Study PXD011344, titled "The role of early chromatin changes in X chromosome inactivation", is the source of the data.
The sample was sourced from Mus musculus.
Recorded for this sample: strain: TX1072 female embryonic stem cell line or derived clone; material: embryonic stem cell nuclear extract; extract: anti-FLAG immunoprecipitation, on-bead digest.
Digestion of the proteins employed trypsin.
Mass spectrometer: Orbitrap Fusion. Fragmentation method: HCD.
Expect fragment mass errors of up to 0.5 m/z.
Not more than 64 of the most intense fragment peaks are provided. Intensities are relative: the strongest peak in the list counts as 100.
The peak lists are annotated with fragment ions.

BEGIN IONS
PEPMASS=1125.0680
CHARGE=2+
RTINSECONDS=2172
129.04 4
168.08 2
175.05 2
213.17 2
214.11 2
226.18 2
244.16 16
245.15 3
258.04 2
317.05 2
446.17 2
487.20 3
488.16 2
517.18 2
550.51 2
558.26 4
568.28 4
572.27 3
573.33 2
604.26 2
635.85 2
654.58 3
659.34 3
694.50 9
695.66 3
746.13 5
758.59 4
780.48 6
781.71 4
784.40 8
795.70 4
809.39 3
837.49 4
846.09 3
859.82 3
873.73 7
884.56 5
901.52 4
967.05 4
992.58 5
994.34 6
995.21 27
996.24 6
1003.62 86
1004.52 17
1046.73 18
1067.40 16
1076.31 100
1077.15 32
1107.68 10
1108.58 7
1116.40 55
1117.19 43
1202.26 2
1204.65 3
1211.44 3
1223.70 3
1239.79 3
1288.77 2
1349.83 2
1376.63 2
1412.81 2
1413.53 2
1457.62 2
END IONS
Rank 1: unidentified
Precursor neutral mass: 2248.121 Da